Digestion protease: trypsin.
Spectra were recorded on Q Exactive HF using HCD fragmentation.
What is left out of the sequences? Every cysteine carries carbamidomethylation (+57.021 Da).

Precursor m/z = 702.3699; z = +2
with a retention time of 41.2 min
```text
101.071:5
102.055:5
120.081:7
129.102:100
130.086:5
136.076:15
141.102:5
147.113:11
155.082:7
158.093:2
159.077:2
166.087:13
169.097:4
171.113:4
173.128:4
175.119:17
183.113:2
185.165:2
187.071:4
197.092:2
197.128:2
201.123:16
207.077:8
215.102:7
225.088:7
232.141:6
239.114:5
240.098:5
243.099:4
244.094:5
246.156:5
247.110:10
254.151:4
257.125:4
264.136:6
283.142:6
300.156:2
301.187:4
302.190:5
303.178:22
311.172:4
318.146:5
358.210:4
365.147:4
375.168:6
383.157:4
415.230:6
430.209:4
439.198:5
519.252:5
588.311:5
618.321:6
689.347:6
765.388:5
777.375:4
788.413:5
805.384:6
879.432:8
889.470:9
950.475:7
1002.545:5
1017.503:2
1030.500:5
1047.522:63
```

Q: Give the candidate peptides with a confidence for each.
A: DIKPANFVTDAGR (0.99)

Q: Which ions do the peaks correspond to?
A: 120.081 -> imm. F, 158.093 -> y_1-NH3, 175.119 -> y_1, 201.123 -> a_2, 232.141 -> y_2, 244.094 -> int(DAG), 283.142 -> int(PAN), 303.178 -> y_3, 311.172 -> b_6-H2O^2+, 430.209 -> int(PANF), 519.252 -> y_5, 588.311 -> y_11^2+, 618.321 -> y_6, 765.388 -> y_7, 879.432 -> y_8, 950.475 -> y_9, 1030.500 -> y_10-NH3, 1047.522 -> y_10
Probable second peptide in the scan: QQIEVGAFDGGPGK (2+), giving 147.113 -> y_1, 257.125 -> b_2, 301.187 -> y_3, 358.210 -> y_4, 415.230 -> y_5, 805.384 -> y_9